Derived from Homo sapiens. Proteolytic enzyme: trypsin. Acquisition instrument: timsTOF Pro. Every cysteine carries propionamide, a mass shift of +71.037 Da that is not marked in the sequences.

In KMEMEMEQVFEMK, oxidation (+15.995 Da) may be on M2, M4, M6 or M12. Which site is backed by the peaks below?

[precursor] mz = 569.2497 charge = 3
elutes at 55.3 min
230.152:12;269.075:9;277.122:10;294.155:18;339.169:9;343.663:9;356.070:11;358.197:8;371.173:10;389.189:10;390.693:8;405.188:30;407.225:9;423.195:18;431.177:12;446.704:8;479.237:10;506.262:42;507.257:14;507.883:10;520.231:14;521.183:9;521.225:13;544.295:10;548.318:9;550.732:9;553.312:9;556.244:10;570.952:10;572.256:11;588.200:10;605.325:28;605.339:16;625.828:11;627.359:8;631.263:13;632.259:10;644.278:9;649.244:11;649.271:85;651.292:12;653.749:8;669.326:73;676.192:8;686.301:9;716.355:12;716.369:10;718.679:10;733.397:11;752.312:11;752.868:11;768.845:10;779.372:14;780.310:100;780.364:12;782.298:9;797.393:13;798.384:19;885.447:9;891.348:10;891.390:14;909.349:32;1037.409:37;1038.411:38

With the modification on M12 there is a fit to y5 at 669.326, b7 at 909.349 and b8 at 1037.409; with it on M6 there is not. Looking at b5 at 649.271, y5 at 669.326 and b8 at 1037.409, the match is with M12, not with M4. What is seen for b5 at 649.271, y5 at 669.326 and b8 at 1037.409 fits M12 and does not fit M2. Site = M12; peptide = KMEMEMEQVFEM[Oxidation]K.

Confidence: 99%
Fragment assignments: [(423.195, "y3"), (669.326, "y5"), (797.393, "y6"), (389.189, "b3"), (520.231, "b4"), (649.271, "b5"), (780.310, "b6"), (909.349, "b7"), (1037.409, "b8"), (230.152, "y2-CH4SO"), (277.122, "y2-NH3"), (405.188, "y3-H2O"), (506.262, "y4-CH4SO"), (779.372, "y6-H2O"), (780.364, "y6-NH3"), (371.173, "b3-H2O"), (631.263, "b5-H2O"), (891.348, "b7-H2O"), (752.312, "a6"), (1038.411, "b8 isotope")]